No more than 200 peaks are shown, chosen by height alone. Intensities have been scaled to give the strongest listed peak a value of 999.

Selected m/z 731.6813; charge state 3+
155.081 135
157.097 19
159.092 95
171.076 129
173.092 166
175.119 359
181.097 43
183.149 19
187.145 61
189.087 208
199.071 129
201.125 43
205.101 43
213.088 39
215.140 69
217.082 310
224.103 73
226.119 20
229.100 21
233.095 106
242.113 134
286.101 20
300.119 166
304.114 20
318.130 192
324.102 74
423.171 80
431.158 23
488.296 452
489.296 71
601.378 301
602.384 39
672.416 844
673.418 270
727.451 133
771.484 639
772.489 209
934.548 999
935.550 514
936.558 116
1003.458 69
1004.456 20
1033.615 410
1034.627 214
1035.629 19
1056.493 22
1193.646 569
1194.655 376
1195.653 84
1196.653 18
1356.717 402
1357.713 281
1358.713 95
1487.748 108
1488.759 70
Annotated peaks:
155.081  b2-H2O
171.076  int(TS-H2O)
173.092  b2
175.119  y1
189.087  int(TS)
199.071  int(SE-H2O)
205.101  int(TM-CO)
217.082  int(SE)
233.095  int(TM)
242.113  b3-H2O
300.119  int(TSE-H2O)
304.114  int(SES)
318.130  int(TSE)
324.102  int(YC(cam))
423.171  int(YC(cam)V)
488.296  y4
489.296  y4 13C
601.378  y5
602.384  y5 13C
672.416  y6
673.418  y6 13C
771.484  y7
772.489  y7 13C
934.548  y8
935.550  y8 13C
936.558  y8 13C2
1033.615  y9
1034.627  y9 13C
1035.629  y9 13C2
1193.646  y10
1194.655  y10 13C
1195.653  y10 13C2
1196.653  y10 13C3
1356.717  y11
1357.713  y11 13C
1358.713  y11 13C2
1487.748  y12
1488.759  y12 13C
Possible peptides:
- ATSESETMYC(cam)VYVAIGQKR (99%)
PTMs: carbamidomethylation on C10
Calculated monoisotopic mass: 2192.0242 Da
Mass error: -1.0 ppm
Order not shown by the fragments: A1-T2, S3-T7, G16-K18

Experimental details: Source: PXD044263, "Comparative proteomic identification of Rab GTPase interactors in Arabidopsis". The sample was obtained from Arabidopsis thaliana. The study sought candidate interactors of post-Golgi Rab GTPases in Arabidopsis roots. GFP-tagged RAB-A5c, RAB-A2a and RAB-G3f were pulled down with anti-GFP beads from crosslinked microsomes, with untagged wild-type Col-0 plants as control, about three replicates per line. Interactor lists were ranked by comparing the proteomes. The sample: strain: Col-0; material: roots; treatment: naphthyl acetic acid; dose: 5 µM; time: 3 days after treatment (17 days growth); medium: 0.3x Murashige and Skoog, 1% sucrose, liquid; extract: anti-GFP co-immunoprecipitation of crosslinked microsomes. The peptides come from proteins digested with trypsin. Measurements were performed with Q Exactive as the instrument.